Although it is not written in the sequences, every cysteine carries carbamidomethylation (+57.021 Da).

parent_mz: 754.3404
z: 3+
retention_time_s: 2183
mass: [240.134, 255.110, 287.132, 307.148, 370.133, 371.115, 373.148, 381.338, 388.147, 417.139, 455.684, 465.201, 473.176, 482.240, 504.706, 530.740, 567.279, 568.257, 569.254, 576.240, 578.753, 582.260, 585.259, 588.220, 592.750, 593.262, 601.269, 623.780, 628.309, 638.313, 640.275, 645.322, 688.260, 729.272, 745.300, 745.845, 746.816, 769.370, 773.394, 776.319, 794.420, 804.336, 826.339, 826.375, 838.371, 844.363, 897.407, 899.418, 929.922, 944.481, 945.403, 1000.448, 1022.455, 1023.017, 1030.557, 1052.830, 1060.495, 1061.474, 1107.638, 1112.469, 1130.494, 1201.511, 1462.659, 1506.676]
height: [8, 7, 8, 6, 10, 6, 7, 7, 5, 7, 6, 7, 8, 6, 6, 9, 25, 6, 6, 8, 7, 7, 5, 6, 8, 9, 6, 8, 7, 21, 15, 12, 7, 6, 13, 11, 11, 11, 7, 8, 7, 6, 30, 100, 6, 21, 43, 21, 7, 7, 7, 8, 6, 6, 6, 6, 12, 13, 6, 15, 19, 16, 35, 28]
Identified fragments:
y7	826.375
y8	897.407
b8-18	826.339
y4	567.279
y5	638.313
b8	844.363
b11	1130.494
b12	1201.511
b11-18	1112.469
b7	745.300
y9	1060.495
y6	769.370
b4-18	370.133
y9^2	530.740
int(TAN)	287.132
int(DWNG)	473.176
b6	688.260
b9	945.403
int(ADW)	373.148
b3-18	255.110
b4-17	371.115
b4	388.147
Top candidate: NSADWNGVTANAYAGMAYEQK, probability 99%
PTMs: none
Mass error: +6.1 ppm
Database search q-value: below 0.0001
Source protein: Autotransporter protein (CCNA_00290, A0A0H3C5K7)
Protein positions: 923-943
Organism: Caulobacter vibrioides
Neutral mass: 2259.999 Da
Order taken from the database: N1-D4, W5-N6, A10-N11, Y18-K21

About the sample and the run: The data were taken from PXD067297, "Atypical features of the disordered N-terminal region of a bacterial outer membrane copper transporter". Origin (species): Caulobacter vibrioides NA1000. Conditions of this sample: strain: NA1000; medium: PYE. Enzymatic digestion was performed using trypsin. Acquisition was done on timsTOF Pro.